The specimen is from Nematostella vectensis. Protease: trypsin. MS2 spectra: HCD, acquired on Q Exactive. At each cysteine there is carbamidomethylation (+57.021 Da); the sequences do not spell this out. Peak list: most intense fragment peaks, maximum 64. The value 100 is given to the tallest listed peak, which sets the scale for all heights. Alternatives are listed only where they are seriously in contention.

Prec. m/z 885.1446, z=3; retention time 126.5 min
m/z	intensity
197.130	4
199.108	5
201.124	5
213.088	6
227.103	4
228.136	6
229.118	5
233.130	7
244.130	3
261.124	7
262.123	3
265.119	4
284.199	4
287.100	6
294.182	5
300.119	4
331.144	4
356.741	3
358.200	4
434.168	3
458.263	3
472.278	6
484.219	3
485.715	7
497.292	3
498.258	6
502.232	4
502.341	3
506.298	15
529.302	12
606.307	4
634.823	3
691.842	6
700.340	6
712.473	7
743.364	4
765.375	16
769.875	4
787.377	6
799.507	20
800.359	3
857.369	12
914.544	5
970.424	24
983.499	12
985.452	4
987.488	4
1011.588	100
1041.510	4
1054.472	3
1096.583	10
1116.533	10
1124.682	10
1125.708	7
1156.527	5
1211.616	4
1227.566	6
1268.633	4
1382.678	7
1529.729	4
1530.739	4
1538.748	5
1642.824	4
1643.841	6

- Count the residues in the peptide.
  Number of residues: 25.

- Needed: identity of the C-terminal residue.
  R, that is, arginine.

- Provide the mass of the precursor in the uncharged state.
  Neutral mass: 2652.412 Da; formula: (m/z − 1.00728) × 3.

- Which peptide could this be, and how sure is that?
  YTGGAHISPVIDGNFLPDSPITLLR (99%)

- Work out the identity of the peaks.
  - 1011.59: y9+
- 799.51: y7+
- 765.38: b15++
- 506.30: y9++
- 983.50: b10+
- 1096.58: b11+
- 1124.68: y10+
- 712.47: y6+
- 1382.68: b14+
- 213.09: internal PD
- 787.38: b8+
- 691.84: b14++
- 287.10: internal DGN
- 700.34: b7+
- 1643.84: b16+ M+1
- 201.12: internal IS
- 229.12: internal ID
- 1268.63: b13+
- 300.12: internal PDS
- 606.31: b12++
- 1642.82: b16+
- 265.12: b2+
- 1211.62: b12+
- 197.13: internal PV
- 634.82: b13++
- 497.29: y9-H2O++
- 502.34: y4+
- 434.17: internal DGNF
- 356.74: y6++

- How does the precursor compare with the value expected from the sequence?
  The computed m/z is 885.1377; the error is therefore +7.8 ppm.

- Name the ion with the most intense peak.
  It is y9+ at m/z 1011.588: the last 9 residues (PDSPITLLR), charge 1+.

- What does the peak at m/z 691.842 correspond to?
  Assignment for m/z 691.842: b14++, i.e. the first 14 residues (YTGGAHISPVIDGN), charge 2+.